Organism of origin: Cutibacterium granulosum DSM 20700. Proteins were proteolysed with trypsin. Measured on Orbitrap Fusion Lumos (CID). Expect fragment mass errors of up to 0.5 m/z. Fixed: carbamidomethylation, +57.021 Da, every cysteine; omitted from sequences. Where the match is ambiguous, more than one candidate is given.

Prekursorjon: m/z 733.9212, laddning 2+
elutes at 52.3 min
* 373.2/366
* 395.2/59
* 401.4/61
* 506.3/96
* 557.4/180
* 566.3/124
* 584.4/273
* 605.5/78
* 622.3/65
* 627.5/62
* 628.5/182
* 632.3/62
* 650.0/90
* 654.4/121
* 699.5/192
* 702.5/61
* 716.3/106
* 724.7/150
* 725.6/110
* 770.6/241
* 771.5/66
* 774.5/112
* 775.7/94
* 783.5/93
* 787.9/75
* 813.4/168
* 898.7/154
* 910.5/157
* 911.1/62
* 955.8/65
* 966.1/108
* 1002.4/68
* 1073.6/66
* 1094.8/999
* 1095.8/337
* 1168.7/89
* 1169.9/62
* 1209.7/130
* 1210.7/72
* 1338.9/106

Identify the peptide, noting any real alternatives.
KEDPVQAAAGVLLR
Match probability: 0.99

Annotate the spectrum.
373.2 -> b3 | 401.4 -> y3 | 557.4 -> y5 | 605.5 -> y12 2+ | 628.5 -> y6 | 699.5 -> y7 | 770.6 -> y8 | 771.5 -> y8 iso1 | 898.7 -> y9 | 910.5 -> b9 | 1094.8 -> y11 | 1095.8 -> y11 iso1 | 1209.7 -> y12 | 1210.7 -> y12 iso1 | 1338.9 -> y13

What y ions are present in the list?
y3, y5, y6, y7, y8, y9, y11, y12 and y13.

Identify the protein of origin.
Pyrimidine-nucleoside phosphorylase (L860_03445, A0A9X5R3B3), residues 359 to 372; the same sequence is also encoded elsewhere (other genes: 1).